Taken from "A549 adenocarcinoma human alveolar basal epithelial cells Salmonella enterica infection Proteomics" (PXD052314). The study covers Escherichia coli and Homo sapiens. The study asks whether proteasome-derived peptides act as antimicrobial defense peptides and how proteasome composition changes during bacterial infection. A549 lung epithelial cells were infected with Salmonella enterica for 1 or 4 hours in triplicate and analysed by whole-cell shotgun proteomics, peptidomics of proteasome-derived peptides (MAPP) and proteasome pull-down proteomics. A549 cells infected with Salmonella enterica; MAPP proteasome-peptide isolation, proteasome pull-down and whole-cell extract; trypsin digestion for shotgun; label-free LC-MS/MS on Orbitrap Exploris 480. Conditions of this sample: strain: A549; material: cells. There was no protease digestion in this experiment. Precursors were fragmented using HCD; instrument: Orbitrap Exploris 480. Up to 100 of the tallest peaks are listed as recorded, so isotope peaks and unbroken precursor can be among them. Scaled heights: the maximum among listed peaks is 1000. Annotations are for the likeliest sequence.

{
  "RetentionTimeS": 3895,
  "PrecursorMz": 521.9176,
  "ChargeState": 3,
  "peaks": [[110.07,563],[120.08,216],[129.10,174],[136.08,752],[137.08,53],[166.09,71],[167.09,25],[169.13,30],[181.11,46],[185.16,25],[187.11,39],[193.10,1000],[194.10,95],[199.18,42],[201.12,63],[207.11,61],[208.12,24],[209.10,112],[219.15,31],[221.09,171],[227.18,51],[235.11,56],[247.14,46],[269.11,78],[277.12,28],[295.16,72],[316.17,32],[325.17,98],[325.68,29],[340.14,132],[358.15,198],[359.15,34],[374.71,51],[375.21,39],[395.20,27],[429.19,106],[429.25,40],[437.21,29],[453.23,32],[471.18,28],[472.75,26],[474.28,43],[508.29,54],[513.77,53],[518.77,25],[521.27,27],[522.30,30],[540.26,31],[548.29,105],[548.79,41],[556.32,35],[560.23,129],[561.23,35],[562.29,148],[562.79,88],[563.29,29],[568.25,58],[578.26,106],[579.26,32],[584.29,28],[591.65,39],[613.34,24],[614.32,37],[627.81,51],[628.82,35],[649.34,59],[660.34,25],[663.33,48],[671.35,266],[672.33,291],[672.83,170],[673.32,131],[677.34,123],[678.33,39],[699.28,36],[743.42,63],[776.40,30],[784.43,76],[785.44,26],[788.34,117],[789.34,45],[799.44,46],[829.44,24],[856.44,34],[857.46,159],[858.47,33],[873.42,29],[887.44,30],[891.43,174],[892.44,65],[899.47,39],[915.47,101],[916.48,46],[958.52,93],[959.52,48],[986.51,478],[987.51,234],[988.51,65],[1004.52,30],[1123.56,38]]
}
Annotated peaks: imm H at 110.07 | imm Y at 136.08 | imm Y isotope at 137.08 | int AH-CO at 181.11 | a2 at 193.10 | a2 isotope at 194.10 | int AH at 209.10 | b2 at 221.09 | int HM at 269.11 | int LMA at 316.17 | y3-H2O at 340.14 | y3 at 358.15 | y3 isotope at 359.15 | y4 at 429.19 | b8-H2O^2+ at 437.21 | int LMAH at 453.23 | int MAHM at 471.18 | y5 at 560.23 | b5 at 578.26 | b5 isotope at 579.26 | b12-H2O^2+ at 663.33 | b12^2+ at 672.33 | b12^2+ isotope at 672.83 | y6 at 673.32 | b6 at 677.34 | b7 at 776.40 | y7 at 788.34 | y7 isotope at 789.34 | b8-H2O at 873.42 | b8 at 891.43 | b8 isotope at 892.44 | b9-H2O at 986.51 | b9-H2O isotope at 987.51 | b9-H2O 2nd isotope at 988.51 | b9 at 1004.52
Best candidate: GYSNRVVDLMAHMA (0.99)
PTMs: none
Theoretical neutral mass: 1562.7334 Da
Mass error: -1.5 ppm
Explained intensity: 61%
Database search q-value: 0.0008
Protein match: Glyceraldehyde-3-phosphate dehydrogenase (GAPDH, P04406)
Position in protein: 319-332
Taxon: Homo sapiens
Residues whose order the peaks leave open: G1-Y2, S3-R5, M13-A14